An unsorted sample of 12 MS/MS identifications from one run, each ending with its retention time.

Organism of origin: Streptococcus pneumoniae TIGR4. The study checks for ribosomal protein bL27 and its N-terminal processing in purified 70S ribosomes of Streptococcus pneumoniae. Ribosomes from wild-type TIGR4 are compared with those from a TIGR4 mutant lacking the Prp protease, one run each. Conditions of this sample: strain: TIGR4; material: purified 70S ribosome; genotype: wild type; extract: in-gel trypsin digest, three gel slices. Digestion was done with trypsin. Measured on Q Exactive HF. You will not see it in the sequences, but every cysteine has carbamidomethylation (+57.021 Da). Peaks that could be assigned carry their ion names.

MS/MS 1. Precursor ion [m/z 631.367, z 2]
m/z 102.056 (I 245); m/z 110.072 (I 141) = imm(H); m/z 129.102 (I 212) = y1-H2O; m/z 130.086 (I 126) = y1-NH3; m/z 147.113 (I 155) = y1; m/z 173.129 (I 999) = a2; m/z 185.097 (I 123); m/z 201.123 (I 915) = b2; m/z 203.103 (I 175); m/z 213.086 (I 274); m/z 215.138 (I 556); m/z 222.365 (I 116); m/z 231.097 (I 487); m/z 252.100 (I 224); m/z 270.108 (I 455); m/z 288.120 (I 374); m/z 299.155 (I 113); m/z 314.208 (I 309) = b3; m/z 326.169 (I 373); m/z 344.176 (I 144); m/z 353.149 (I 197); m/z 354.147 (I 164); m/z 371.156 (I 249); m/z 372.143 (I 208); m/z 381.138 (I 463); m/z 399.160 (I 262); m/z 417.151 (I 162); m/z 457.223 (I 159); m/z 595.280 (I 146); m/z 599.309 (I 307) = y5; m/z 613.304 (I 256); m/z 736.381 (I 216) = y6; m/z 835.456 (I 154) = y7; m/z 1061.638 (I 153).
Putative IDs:
1. TVLIVHHDLSK [99%]
Elution time: 39.5 minutes

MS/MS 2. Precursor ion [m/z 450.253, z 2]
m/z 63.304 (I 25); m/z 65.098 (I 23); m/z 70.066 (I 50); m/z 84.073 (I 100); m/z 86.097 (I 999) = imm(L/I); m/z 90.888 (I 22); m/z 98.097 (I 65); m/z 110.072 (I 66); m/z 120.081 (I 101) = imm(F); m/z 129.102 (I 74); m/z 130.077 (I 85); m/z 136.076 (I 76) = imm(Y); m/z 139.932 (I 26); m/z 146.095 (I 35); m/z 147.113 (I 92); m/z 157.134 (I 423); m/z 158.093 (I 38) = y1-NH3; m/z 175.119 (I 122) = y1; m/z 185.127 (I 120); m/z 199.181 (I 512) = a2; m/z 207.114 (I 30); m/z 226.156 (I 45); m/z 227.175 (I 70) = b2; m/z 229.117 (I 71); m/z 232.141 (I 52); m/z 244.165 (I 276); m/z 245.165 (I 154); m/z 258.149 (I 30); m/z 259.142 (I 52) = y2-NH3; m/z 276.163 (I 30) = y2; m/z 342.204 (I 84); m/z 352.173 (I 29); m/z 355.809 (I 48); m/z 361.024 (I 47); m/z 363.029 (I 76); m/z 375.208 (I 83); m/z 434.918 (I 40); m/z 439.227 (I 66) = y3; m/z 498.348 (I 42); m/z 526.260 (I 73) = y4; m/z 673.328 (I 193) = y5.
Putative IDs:
1. LIFSYTR [99%]
Elution time: 56.8 minutes

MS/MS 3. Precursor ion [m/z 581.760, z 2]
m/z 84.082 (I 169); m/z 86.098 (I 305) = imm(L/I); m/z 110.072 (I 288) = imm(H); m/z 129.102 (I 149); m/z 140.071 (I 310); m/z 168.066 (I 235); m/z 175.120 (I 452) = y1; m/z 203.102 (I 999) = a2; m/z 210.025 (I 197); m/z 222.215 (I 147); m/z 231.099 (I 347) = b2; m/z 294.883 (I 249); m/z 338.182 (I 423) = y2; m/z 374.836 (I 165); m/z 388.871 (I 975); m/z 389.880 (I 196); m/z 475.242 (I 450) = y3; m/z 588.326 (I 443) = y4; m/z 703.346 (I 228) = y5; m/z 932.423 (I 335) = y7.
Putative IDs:
1. TEDNDIHYR [99%]
Elution time: 15.1 minutes

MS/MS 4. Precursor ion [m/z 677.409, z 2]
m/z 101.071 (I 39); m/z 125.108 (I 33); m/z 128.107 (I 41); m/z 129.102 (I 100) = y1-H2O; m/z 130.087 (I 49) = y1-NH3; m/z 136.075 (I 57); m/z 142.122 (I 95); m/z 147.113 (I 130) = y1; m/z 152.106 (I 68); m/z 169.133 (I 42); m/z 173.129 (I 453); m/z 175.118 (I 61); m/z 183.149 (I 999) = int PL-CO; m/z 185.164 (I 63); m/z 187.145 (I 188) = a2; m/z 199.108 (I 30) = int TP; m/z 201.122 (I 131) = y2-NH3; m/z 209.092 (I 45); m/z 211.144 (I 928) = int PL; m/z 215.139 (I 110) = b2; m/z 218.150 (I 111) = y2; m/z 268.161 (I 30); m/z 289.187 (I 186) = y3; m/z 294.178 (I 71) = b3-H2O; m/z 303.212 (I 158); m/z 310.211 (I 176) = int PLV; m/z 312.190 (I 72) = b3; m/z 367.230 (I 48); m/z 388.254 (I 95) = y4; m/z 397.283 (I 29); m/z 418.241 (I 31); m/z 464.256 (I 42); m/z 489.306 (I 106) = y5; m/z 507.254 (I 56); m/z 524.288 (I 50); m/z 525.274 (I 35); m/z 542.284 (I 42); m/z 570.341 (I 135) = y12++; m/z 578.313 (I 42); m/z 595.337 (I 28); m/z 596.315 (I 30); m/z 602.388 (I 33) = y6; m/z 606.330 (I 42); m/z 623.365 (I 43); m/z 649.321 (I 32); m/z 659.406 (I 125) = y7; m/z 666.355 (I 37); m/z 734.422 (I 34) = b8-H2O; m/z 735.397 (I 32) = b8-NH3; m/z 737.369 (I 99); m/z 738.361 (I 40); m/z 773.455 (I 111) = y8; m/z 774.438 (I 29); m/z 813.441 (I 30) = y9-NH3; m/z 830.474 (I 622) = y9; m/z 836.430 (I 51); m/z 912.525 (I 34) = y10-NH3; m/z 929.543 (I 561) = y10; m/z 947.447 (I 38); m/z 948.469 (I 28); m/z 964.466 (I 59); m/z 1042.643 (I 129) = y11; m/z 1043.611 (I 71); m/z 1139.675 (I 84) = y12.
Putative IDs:
1. LTPLVGNGLTVAAK [99%]
Elution time: 61.8 minutes

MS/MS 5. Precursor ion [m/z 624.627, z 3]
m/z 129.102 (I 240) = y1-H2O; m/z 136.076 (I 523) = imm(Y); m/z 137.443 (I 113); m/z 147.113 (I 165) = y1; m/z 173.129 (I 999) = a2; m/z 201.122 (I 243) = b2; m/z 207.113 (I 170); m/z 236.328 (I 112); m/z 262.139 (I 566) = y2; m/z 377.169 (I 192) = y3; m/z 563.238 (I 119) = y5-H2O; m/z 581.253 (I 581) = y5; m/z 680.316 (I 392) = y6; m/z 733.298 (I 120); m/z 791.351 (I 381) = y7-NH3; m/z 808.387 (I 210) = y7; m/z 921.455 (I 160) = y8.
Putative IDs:
1. TVETDGYNAIQVGFDDK [99%]
Elution time: 63.7 minutes

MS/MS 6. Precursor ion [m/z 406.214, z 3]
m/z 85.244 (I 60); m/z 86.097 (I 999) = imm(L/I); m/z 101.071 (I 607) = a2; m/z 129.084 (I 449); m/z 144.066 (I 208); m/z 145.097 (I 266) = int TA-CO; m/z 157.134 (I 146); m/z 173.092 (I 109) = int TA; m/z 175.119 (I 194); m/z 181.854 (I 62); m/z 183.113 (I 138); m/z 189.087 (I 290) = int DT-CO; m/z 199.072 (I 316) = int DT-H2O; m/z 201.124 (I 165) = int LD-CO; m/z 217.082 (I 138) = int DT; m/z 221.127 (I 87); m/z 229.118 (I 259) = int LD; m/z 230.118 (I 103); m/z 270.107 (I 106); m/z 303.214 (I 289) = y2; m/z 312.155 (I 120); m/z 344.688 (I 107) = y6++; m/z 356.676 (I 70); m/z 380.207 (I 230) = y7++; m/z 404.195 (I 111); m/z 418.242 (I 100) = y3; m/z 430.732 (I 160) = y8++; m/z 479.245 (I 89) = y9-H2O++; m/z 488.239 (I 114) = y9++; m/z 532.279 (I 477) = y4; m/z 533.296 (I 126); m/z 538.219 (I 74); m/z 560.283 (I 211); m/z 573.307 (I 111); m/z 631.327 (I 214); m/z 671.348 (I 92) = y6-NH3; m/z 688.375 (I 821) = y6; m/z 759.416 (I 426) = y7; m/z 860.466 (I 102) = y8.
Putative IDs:
1. GALDTAGVNDRK [99%]
Elution time: 16.8 minutes

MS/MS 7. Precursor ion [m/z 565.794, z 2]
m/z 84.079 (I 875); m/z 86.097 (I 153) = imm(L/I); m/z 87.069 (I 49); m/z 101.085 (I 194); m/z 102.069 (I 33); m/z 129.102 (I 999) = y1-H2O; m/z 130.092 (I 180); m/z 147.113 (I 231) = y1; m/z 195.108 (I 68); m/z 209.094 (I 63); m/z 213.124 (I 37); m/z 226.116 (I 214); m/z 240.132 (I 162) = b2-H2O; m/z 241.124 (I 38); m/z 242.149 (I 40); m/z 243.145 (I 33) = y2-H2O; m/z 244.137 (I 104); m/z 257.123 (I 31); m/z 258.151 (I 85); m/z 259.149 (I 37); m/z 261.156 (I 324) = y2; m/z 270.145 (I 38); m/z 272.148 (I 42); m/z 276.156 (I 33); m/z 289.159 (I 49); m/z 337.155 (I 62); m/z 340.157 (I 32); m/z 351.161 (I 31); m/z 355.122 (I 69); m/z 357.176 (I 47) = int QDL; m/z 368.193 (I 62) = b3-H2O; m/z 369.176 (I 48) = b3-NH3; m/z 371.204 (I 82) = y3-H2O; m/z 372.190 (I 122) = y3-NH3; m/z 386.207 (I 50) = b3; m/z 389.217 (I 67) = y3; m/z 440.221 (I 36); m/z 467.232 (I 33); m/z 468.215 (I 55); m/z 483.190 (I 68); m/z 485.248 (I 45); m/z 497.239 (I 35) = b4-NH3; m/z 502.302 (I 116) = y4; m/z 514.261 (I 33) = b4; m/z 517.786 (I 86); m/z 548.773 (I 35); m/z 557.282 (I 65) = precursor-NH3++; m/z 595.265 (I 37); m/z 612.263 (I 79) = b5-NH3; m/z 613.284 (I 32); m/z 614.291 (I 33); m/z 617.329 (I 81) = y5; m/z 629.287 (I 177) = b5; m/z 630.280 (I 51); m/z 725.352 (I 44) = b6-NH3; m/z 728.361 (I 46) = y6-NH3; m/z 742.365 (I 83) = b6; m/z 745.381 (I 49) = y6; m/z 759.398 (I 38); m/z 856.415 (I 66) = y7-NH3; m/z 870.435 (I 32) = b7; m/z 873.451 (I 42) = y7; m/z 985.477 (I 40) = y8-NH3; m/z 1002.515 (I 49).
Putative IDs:
1. KEQQDLQNK [99%]
Elution time: 12.3 minutes

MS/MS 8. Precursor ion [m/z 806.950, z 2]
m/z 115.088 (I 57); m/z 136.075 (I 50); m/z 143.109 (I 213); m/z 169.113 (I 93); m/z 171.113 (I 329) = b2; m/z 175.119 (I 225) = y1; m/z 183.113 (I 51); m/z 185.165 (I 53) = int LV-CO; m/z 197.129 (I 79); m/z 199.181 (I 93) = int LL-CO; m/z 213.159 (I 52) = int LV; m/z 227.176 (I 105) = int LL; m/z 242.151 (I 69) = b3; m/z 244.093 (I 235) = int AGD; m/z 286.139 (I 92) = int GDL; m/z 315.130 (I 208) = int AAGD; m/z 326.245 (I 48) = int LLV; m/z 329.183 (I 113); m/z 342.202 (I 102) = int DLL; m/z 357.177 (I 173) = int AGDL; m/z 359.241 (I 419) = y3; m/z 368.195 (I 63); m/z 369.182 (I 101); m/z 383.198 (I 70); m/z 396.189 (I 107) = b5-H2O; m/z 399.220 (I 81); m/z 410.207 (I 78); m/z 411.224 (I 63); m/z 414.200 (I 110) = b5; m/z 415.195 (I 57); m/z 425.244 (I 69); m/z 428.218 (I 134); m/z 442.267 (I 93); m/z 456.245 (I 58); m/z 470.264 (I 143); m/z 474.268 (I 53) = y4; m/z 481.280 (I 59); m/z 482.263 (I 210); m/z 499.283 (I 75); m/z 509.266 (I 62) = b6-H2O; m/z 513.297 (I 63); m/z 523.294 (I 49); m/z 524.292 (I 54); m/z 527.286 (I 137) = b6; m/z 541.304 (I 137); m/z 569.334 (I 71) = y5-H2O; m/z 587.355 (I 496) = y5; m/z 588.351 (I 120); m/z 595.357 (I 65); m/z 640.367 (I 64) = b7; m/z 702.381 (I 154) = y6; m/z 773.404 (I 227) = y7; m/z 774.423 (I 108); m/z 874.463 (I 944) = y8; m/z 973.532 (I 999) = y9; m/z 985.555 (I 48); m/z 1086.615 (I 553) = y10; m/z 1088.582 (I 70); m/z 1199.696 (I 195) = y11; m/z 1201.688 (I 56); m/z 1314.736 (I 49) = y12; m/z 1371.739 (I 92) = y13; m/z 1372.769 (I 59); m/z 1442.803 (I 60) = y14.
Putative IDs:
1. VAAGDLLVTADLDAIR [99%]
Elution time: 79.0 minutes

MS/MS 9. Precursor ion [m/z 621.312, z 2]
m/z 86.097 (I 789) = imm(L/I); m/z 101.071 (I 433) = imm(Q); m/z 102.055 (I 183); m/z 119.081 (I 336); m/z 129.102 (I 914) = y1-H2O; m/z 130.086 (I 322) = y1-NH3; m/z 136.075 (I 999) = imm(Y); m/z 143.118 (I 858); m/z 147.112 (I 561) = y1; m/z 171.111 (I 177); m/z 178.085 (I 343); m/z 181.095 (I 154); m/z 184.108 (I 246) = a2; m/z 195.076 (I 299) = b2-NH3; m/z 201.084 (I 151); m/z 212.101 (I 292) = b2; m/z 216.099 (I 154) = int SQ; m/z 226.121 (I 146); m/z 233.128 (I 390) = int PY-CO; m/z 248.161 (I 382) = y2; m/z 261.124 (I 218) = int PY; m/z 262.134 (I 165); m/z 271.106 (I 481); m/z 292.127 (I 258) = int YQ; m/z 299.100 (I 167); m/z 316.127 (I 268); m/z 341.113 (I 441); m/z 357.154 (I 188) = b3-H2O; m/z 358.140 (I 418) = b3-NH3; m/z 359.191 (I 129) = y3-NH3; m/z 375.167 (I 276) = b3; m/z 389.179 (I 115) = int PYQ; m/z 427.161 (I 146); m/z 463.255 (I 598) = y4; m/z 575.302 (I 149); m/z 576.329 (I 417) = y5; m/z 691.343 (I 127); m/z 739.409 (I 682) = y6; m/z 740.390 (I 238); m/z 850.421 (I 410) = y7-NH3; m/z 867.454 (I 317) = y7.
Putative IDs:
1. NPYQYLSQTK [99%]
Elution time: 50.0 minutes

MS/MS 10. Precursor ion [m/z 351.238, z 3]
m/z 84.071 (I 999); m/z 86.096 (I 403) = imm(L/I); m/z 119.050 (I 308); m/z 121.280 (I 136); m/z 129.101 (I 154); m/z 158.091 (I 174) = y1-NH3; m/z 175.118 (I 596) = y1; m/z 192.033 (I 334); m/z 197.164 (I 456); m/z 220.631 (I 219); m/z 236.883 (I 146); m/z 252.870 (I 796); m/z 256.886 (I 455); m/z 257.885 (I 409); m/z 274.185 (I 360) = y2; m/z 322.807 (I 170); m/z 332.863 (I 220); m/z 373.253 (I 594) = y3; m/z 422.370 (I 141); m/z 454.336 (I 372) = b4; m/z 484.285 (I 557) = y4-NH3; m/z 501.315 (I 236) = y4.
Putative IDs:
1. KIVLPQVVR [99%]
Elution time: 57.5 minutes

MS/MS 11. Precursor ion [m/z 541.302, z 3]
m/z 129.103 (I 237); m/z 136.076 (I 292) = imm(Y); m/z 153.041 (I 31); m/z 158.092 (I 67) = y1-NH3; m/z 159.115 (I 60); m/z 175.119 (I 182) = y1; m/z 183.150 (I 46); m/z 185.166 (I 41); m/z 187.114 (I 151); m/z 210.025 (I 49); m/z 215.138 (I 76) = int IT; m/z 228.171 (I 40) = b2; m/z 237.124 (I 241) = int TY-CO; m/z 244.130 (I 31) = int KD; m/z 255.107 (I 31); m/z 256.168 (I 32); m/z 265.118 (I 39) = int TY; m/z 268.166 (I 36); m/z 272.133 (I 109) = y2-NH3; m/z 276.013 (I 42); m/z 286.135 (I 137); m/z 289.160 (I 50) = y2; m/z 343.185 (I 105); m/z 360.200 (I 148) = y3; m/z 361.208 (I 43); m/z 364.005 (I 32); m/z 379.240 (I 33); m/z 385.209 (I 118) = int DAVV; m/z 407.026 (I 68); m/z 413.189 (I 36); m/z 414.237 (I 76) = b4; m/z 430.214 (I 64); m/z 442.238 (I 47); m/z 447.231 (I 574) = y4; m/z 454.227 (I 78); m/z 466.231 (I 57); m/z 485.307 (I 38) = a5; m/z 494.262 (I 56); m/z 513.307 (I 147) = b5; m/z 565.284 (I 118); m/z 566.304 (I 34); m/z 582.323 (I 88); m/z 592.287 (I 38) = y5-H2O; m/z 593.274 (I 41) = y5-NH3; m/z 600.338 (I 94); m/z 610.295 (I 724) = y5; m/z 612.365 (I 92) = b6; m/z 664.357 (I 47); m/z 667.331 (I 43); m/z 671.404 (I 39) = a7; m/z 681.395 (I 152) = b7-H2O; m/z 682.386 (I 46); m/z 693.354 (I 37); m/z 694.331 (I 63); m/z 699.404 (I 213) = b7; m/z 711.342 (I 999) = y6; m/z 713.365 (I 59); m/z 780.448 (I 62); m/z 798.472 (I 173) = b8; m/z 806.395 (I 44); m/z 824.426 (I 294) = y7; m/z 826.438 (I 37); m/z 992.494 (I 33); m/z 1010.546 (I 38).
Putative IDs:
1. VKDAVVSVITYSANR [98%]
Elution time: 59.2 minutes

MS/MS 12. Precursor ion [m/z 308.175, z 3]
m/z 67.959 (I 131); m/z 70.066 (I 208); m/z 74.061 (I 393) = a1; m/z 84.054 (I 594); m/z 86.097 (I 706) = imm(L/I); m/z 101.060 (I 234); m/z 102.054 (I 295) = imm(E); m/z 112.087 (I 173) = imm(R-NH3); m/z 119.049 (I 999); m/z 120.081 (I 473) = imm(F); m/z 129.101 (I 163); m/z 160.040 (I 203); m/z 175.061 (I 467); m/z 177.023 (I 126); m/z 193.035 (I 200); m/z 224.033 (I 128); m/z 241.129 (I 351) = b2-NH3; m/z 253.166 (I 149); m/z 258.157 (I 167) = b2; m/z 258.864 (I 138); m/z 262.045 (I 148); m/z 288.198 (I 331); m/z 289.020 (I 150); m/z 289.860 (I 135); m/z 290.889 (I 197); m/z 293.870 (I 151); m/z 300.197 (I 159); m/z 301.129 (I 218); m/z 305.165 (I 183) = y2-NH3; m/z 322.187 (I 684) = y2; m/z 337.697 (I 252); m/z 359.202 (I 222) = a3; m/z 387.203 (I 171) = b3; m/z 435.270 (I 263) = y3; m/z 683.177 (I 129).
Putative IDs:
1. TRETIRF [95%]
Elution time: 41.7 minutes